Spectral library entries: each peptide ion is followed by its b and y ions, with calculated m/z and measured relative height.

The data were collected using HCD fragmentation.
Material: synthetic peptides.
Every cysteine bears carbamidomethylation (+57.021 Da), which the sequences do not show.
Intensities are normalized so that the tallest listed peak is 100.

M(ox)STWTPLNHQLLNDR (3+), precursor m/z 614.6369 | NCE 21
  610.33 / 100 = y10^2
  660.85 / 56 = y11^2
  753.89 / 54 = y12^2
  235.07 / 54 = b2
  804.42 / 47 = y13^2
  847.93 / 14 = y14^2
  336.12 / 13 = b3
  630.36 / 7 = y5
  623.25 / 5 = b5
  448.24 / 5 = y7^2
  175.12 / 5 = y1
  517.27 / 5 = y4
  505.26 / 4 = y8^2
  522.20 / 4 = b4
  758.42 / 3 = y6
  606.78 / 3 = b10^2
  404.19 / 2 = y3
  542.75 / 2 = b9^2
  561.80 / 2 = y9^2
  895.47 / 1 = y7
  663.32 / 1 = b11^2
  834.40 / 1 = b14^2
  1219.65 / 1 = y10
  1009.52 / 1 = y8
  379.71 / 1 = y6^2
  833.39 / 1 = b7
  947.43 / 1 = b8
  719.86 / 1 = b12^2
  290.15 / 1 = y2
  259.14 / 1 = y4^2

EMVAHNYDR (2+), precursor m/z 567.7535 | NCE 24
  568.25 / 100 = b5
  567.25 / 34 = y4
  775.35 / 9 = y6
  704.31 / 8 = y5
  437.71 / 7 = y7^2
  261.09 / 5 = b2
  874.42 / 4 = y7
  175.12 / 4 = y1
  503.23 / 3 = y8^2
  388.18 / 3 = y6^2
  352.66 / 3 = y5^2
  360.16 / 3 = b3
  960.39 / 1 = b8
  453.21 / 1 = y3

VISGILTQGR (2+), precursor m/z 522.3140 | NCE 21
  831.47 / 100 = y8
  213.16 / 40 = b2
  574.33 / 29 = y5
  461.25 / 16 = y4
  470.30 / 12 = b5
  744.44 / 11 = y7
  416.24 / 10 = y8^2
  357.21 / 8 = b4
  300.19 / 6 = b3
  583.38 / 6 = b6
  472.78 / 5 = y9^2
  687.41 / 5 = y6
  360.20 / 4 = y3
  232.14 / 3 = y2
  944.55 / 2 = y9
  684.43 / 1 = b7
  812.49 / 1 = b8
  344.21 / 1 = y6^2
  175.12 / 1 = y1

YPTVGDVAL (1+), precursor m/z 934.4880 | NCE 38
  261.12 / 100 = b2
  362.17 / 71 = b3
  633.29 / 43 = b6
  461.24 / 14 = b4
  203.14 / 9 = y2
  518.26 / 5 = b5
  132.10 / 4 = y1